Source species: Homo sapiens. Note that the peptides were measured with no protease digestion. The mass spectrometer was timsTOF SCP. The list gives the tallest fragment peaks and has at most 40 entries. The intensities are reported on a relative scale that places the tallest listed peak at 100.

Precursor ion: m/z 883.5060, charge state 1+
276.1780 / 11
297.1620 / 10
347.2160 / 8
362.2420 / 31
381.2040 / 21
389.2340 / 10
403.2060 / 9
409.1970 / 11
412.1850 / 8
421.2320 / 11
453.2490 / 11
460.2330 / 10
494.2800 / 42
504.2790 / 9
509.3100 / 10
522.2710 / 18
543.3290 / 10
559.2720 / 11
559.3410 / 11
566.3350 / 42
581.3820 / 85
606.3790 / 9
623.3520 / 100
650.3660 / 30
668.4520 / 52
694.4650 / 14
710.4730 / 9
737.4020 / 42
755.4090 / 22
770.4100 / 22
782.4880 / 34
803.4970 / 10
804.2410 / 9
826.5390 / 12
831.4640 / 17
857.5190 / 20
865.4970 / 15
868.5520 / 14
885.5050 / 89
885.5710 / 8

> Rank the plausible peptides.
IFGGFKSK (very high)

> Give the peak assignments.
y3 362.2420, a5 494.2800, y4 509.3100, b5 522.2710, y5 566.3350, y6 623.3520, b6 650.3660, b7 737.4020, y7 770.4100, prec-H2O 865.4970